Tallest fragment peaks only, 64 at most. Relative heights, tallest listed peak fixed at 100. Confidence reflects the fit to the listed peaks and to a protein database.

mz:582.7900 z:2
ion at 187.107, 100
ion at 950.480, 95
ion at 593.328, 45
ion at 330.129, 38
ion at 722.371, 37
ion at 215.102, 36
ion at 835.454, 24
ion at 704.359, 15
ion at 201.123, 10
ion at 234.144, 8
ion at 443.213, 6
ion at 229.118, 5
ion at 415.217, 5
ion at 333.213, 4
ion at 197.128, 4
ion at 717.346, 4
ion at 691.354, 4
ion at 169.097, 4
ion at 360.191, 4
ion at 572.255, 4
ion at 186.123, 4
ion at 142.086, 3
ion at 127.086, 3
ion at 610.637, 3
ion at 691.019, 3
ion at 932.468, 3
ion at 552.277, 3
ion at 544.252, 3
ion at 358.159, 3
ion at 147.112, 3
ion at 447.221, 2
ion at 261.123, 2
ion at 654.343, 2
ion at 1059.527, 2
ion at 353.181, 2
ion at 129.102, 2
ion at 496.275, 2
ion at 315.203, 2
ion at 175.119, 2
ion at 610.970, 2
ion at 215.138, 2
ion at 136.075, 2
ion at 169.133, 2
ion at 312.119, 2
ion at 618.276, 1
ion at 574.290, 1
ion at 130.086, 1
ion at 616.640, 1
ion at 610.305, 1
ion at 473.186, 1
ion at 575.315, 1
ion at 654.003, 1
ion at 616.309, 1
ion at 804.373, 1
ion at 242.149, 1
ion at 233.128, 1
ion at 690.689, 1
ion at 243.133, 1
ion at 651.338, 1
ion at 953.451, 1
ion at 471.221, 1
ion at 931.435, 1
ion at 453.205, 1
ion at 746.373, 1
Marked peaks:
ion	m/z
y1 +K	147.112
y2 +S	234.144
y3 +V	333.213
y4 +Y	496.275
y5 +P	593.328
y6 +E	722.371
y7 +I	835.454
y8 +D	950.480
b2 +DV	215.102
b3 +D	330.129
b4 +I	443.213
b5 +E	572.255
b8 +PYV	931.435
y1-H2O	129.102
y1-NH3	130.086
y3-H2O	315.203
y5-H2O	575.315
y6-H2O	704.359
y8-H2O	932.468
b3-H2O	312.119
a2	187.107
a4	415.217
int(DI-CO)	201.123
int(IE-CO)	215.138
int(DI)	229.118
int(PY-CO)	233.128
int(IE)	243.133
int(PY)	261.123
int(DIE)	358.159
int(PYV)	360.191
int(PYVS)	447.221
imm(Y)	136.075
Best hit: DVDIEPYVSK
Est. probability: 99%
PTMs: none | Elemental formula: C52H81N11O19 | Monoisotopic mass: 1163.5710 Da | Intensity explained: 87% | Bonds covered: 8 of 9 | Residues the ladder does not order: D1-V2

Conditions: Origin (species): Homo sapiens. The experiment used HCD for fragmentation.